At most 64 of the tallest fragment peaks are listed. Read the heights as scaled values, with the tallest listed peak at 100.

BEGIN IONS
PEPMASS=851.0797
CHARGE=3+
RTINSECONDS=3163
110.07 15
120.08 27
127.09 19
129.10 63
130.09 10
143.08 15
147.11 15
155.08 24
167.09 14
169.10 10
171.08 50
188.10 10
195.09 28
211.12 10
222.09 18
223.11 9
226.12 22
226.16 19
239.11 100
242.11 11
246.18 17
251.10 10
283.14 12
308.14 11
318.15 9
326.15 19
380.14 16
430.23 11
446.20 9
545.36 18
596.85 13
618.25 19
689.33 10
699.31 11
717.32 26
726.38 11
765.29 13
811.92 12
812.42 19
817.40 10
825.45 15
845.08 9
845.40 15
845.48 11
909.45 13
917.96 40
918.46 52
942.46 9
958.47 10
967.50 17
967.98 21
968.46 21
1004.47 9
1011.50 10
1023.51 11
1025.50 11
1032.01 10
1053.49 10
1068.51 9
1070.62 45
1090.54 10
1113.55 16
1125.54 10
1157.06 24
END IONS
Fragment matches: Imm-H 110.07, y1-18 129.10, y1-17 130.09, y1 147.11, a2 211.12, internal-SY-28 223.11, internal-PK 226.16, b2 239.11, y2 246.18, internal-SY 251.10, b3-18 308.14, b3 326.15, internal-SYE 380.14, y5 545.36, b5 618.25, a6 689.33, b6-18 699.31, b6 717.32, internal-PDHDNW 765.29, y15^2 811.92, y15^2 M+1 812.42, y22^3 817.40, precursor-18^3 845.08, y9 845.48, y17-17^2 909.45, y17^2 917.96, y17^2 M+1 918.46, y18^2 967.50, y19-17^2 1023.51, y19^2 1032.01, y11 1070.62, y20^2 1113.55, y21^2 1157.06
Proposed peptide: THSYEVPDHDNWPKGAGDLSVVK [very high]
PTMs: none | Molecular formula: C113H167N31O37 | Explained intensity: 60% | Backbone bonds with an ion: 12 of 22 | Protein: Peroxisomal trans-2-enoyl-CoA reductase (PECR, Q9BY49) | Residues: 269-291 | Neutral mass: 2550.217 Da | Order taken from the database: P7-D8, H9-W12, P13-K14, G15-D18, L19-V21

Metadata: The specimen is from Homo sapiens. Experimental condition: extract: HLA-I bound peptides (immunoprecipitation). Note that the peptides were measured with no protease digestion. Note that the data were acquired on Orbitrap Fusion Lumos with HCD fragmentation.